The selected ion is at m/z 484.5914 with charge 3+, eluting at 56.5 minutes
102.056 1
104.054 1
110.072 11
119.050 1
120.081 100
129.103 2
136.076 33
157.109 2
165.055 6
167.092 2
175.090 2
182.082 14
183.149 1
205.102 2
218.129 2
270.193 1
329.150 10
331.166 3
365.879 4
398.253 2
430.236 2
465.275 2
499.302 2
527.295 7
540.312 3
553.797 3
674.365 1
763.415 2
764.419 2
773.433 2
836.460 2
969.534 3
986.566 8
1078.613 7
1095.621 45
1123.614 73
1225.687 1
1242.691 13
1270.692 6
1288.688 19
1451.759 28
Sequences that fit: {"RIQEFVRGHFY": "99%"}
Formula: C68H98N20O16; Calculated monoisotopic mass: 1450.7470 Da; Bond coverage: 8 of 10; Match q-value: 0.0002; From protein: Glycogen [starch] synthase, muscle (GYS1, P13807); Location: 303-313; Observed mass: 1450.752 Da
Peak assignments:
102.056 1 imm(E)
104.054 1 ?
110.072 11 imm(H)
119.050 1 ?
120.081 100 imm(F)
129.103 2 ?
136.076 33 imm(Y)
157.109 2 ?
165.055 6 ?
167.092 2 ?
175.090 2 ?
182.082 14 y1
183.149 1 ?
205.102 2 ?
218.129 2 ?
270.193 1 b2
329.150 10 y2
331.166 3 ?
365.879 4 ?
398.253 2 b3
430.236 2 ?
465.275 2 b7^2
499.302 2 a4
527.295 7 b4
540.312 3 ?
553.797 3 b9-NH3^2
674.365 1 b5
763.415 2 ?
764.419 2 ?
773.433 2 b6
836.460 2 ?
969.534 3 b8-NH3
986.566 8 ?
1078.613 7 ?
1095.621 45 a9
1123.614 73 b9
1225.687 1 ?
1242.691 13 a10
1270.692 6 b10
1288.688 19 ?
1451.759 28 parent

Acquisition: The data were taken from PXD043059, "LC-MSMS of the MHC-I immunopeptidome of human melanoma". Sample from Homo sapiens. Conditions of this sample: extract: MHC class I immunoprecipitated peptides. Prep note: protease digestion skipped. Instrument used: orbitrap.